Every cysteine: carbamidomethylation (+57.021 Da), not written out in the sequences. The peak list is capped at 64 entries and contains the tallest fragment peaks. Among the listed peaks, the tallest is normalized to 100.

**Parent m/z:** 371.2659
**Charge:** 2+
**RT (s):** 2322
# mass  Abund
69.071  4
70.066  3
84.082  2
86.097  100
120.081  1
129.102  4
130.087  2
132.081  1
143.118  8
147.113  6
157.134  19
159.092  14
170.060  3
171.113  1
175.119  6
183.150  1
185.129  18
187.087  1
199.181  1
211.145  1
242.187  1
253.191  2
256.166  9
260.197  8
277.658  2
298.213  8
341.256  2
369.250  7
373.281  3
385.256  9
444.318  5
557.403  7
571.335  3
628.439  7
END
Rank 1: IAIALIK
Probability: 0.65
Other contenders: IAIALLK - 0.30
The sequence fits with Ile and with Leu.
Fragment assignments, assuming the first:
y1 147.113
y2 260.197
y3 373.281
y4 444.318
y5 557.403
y6 628.439
b2 185.129
b3 298.213
b4 369.250
y1-18 129.102
y1-17 130.087
y2-18 242.187
a2 157.134
a4 341.256
int(AIA) 256.166
imm. K-17 84.082
imm. L/I 86.097

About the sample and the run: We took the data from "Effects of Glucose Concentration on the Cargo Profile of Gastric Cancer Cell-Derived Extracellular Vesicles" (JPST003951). Taxonomy: Mus musculus. Sample details: strain: GAN-KP gastric cancer cells; material: extracellular vesicles from conditioned medium. Protease used: trypsin. For these measurements the instrument was Q Exactive.